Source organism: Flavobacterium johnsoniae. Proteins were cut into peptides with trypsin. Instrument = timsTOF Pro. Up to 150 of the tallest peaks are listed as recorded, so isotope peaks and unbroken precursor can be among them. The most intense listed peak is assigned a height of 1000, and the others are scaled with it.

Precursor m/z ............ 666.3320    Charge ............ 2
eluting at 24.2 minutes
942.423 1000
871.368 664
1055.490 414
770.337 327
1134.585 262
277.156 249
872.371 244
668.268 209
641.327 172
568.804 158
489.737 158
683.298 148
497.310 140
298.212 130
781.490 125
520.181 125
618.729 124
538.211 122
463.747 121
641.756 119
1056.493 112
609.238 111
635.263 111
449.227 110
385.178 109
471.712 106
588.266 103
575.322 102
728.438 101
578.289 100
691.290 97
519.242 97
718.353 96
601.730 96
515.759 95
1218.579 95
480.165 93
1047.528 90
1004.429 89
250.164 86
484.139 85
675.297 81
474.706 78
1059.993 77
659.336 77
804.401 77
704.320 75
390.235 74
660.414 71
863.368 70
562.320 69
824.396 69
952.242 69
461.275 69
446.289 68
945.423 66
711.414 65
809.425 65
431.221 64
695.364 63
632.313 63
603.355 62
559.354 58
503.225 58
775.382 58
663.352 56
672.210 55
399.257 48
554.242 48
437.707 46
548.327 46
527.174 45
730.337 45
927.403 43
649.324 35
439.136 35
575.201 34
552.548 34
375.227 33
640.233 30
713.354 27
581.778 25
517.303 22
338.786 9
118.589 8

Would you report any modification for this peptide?
No, nothing to report.

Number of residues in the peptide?
It has 12 residues.

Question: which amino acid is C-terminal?
K, that is, lysine.

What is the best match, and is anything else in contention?
1) IYIATSDYNSGK (99%)

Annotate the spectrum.
b2 277.156, b3 390.235, b4 461.275, y9²⁺ 471.712, y10-H2O²⁺ 519.242, b5 562.320, y6 683.298, y7 770.337, y8 871.368, y8 isotope 872.371, y9 942.423, y10 1055.490, y10 isotope 1056.493, y11 1218.579

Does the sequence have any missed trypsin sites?
No.

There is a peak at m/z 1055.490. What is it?
The m/z 1055.490 peak is y10, meaning the last 10 residues (IATSDYNSGK), charge 1+.

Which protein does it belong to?
Phosphate acetyltransferase (SAMN05444388_10446, A0A1M5M4L0), residues 5 to 16.

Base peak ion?
Identity of m/z 942.423: y9 - the last 9 residues (ATSDYNSGK), charge 1+.